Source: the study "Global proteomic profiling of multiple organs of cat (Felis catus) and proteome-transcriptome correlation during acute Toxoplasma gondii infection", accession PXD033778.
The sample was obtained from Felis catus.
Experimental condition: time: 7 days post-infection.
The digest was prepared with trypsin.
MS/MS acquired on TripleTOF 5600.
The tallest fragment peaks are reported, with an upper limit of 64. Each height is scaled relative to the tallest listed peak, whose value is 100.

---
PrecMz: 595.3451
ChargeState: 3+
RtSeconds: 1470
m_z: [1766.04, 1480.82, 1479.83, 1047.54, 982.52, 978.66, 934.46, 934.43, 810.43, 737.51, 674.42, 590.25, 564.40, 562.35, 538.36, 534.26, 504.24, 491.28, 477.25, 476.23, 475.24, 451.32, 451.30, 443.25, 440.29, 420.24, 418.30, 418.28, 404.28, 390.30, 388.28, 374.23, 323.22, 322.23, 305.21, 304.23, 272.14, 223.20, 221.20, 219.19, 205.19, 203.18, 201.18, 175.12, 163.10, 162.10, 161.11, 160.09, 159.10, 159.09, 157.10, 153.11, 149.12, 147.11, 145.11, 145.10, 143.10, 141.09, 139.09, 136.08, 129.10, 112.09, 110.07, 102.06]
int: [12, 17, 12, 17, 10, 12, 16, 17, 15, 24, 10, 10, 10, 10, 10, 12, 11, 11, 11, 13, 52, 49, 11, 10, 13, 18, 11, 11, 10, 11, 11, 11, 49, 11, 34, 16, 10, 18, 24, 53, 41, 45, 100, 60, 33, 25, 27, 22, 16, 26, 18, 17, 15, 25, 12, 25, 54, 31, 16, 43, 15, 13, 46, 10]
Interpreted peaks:
| m/z | ion |
|---|---|
| 175.12 | y(1) +R |
| 475.24 | y(3) +WN |
| 934.43 | y(8) |
| 737.51 | b(1) +(itraq8)-K(itraq8) |
| 272.14 | y(2)-NH3 |
| 112.09 | immonium R-NH3 |
| 159.09 | immonium W |
Matches:
1. (itraq8)-K(itraq8)LGSSLDWNR: highly likely, 90%
Chemical formula: C65[13C]14H130N22[15N]2O22; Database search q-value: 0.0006; Protein: Valine--tRNA ligase (VARS1, A0ABI7Y7N7); Residues: 434-443; Species: Felis catus; Measured neutral mass: 1783.013 Da